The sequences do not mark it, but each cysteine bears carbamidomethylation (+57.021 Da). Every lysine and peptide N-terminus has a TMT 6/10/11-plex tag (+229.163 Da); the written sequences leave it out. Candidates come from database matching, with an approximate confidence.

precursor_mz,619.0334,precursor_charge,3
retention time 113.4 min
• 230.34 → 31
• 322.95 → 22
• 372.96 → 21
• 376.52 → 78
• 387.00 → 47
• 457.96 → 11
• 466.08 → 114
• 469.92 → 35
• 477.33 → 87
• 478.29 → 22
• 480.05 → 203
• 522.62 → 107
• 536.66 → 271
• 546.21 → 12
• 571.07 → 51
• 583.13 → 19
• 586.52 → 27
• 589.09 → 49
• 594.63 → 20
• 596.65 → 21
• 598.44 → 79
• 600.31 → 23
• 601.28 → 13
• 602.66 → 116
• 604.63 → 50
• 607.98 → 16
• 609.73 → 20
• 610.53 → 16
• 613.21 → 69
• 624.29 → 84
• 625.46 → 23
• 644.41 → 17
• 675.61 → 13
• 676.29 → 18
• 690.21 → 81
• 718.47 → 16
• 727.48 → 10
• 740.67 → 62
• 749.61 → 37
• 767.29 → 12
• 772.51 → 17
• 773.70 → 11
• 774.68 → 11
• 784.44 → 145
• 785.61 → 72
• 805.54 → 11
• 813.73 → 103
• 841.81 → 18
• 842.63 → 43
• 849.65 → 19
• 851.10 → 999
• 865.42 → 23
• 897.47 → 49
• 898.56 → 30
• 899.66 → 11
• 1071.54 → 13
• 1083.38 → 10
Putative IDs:
- GKQWLCFTK (99%)
PTMs: only the fixed ones
Bond coverage: 7 of 8
Protein match: Suppressyn (ERVH48-1, M5A8F1)
Position in protein: 106-114
Protein's organism: Homo sapiens
Precursor neutral mass: 1854.078 Da
Order not shown by the fragments: G1-K2
Interpreted peaks: b2^2 = 322.95 | b3^2 = 387.00 | y2 = 477.33 | y2 isotope = 478.29 | b4^2 = 480.05 | b5^2 = 536.66 | y3 = 624.29 | y3 isotope = 625.46 | b7^2 = 690.21 | b8^2 = 740.67 | y4 = 784.44 | y4 isotope = 785.61 | y5 = 897.47 | y5 isotope = 898.56

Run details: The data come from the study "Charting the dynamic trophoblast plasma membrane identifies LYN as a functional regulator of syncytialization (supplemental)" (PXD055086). The sample under study is from Homo sapiens. Proximity-labelled cells lysed, methanol-precipitated, reduced/alkylated, biotinylated proteins enriched on streptavidin agarose, on-bead trypsin digestion, TMT10plex labelling, pooled, desalted; LC-MS/MS on Orbitrap Fusion Lumos. Sample conditions: extract: streptavidin enrichment of proximity-biotinylated plasma membrane proteins. The protease here was trypsin. MS2 spectra: CID, acquired on Orbitrap Fusion Lumos. Low-resolution MS/MS; allow 0.5 m/z on fragment masses.